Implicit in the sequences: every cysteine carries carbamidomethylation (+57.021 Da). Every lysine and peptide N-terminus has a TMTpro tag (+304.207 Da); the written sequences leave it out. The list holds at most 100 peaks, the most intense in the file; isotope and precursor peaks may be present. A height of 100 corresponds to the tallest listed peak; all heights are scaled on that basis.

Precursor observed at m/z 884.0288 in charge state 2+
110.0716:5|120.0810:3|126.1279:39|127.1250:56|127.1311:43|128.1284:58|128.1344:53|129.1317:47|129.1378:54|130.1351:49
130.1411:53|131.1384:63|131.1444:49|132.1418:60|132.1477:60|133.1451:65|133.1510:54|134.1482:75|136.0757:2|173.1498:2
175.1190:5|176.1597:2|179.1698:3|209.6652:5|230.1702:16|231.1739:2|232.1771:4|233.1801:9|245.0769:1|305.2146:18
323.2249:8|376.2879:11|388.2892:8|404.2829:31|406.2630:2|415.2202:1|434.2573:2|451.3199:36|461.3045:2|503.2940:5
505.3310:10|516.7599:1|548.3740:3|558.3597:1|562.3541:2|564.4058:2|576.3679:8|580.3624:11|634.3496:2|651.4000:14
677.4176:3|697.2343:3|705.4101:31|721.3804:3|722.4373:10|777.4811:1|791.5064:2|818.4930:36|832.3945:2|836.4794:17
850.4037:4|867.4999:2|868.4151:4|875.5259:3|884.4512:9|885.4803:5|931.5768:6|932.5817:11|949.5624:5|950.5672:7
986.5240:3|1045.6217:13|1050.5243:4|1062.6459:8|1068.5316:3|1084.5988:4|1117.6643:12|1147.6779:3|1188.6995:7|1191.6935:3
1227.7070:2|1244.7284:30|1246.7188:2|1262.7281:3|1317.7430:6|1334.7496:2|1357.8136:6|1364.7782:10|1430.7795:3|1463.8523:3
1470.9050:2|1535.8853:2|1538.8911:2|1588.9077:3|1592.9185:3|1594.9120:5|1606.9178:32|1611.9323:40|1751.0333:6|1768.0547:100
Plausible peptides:
1. VTAEIINAAEK [99%]
Precursor error: -0.3 ppm; Explained intensity: 75%; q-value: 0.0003; Protein: D-3-phosphoglycerate dehydrogenase (PHGDH, A0A9F2QC67); Residues: 65-75; Observed mass: 1766.043 Da
Fragment assignments: 126.13 [reporter ion], 127.13 [reporter ion], 127.13 [reporter ion], 128.13 [reporter ion], 128.13 [reporter ion], 129.13 [reporter ion], 129.14 [reporter ion], 130.14 [reporter ion], 130.14 [reporter ion], 131.14 [reporter ion], 131.14 [reporter ion], 132.14 [reporter ion], 132.15 [reporter ion], 133.15 [reporter ion], 133.15 [reporter ion], 134.15 [reporter ion], 305.21 [cleaved tag], 376.29 [a1], 404.28 [b1], 415.22 [internal-TAEI], 451.32 [y1], 505.33 [b2], 548.37 [a3], 558.36 [b3-H2O], 562.35 [y2-H2O], 576.37 [b3], 580.36 [y2], 651.40 [y3], 677.42 [a4], 705.41 [b4], 722.44 [y4], 818.49 [b5], 836.48 [y5], 931.58 [b6], 949.56 [y6], 1045.62 [b7], 1062.65 [y7], 1191.69 [y8], 1244.73 [y9-H2O], 1262.73 [y9]

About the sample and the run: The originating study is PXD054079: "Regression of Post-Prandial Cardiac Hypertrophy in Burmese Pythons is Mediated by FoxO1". Species of origin: Python bivittatus. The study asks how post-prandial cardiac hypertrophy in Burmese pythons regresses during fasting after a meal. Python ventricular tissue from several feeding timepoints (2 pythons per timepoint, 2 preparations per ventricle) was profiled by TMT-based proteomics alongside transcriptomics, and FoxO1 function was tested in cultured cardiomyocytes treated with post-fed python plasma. Peptides were generated by digestion with trypsin. These spectra were measured on Q Exactive HF-X. The software merged each recognised isotope cluster into one peak at charge 1.